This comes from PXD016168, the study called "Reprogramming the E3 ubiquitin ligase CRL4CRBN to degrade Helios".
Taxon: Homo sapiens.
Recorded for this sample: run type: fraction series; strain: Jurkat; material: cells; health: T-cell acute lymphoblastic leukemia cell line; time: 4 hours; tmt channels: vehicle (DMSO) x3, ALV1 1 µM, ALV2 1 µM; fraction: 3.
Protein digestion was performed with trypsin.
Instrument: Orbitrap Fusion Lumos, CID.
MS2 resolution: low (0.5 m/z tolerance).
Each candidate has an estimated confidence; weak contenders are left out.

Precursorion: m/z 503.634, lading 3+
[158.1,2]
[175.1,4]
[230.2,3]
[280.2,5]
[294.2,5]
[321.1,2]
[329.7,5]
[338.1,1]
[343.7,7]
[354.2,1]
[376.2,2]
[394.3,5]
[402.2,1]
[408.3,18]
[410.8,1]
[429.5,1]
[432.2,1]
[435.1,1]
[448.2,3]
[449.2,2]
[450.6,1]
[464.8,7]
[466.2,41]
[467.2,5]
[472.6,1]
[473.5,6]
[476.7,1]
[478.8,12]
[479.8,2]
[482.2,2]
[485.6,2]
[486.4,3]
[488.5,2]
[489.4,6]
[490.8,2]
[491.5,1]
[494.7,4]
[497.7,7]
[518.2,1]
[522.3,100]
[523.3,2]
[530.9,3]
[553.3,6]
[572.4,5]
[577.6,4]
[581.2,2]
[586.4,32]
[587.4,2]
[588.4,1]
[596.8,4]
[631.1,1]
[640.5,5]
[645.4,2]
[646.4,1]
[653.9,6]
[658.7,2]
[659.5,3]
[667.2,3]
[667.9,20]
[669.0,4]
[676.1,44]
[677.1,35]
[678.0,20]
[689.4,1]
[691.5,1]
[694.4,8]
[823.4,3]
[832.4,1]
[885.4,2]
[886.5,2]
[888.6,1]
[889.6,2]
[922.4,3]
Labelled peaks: 175.1 y1 | 294.2 b1++ | 321.1 y2-NH3 | 408.3 b3++ | 448.2 y3-H2O | 464.8 b4++ | 466.2 y3 | 467.2 y3 isotope | 522.3 b5++ | 586.4 b6++ | 667.9 b7++ | 694.4 y5 | 823.4 y6 | 922.4 y7
Top hit: [+229.1629]-K[+229.1629]VELDQYR
Confidence: 99%
Mods: a TMT 6/10/11-plex tag on the N-terminus and a TMT 6/10/11-plex tag on K1; Monoisotopic mass: 1507.8764 Da; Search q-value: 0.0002; Neutral mass: 1507.880 Da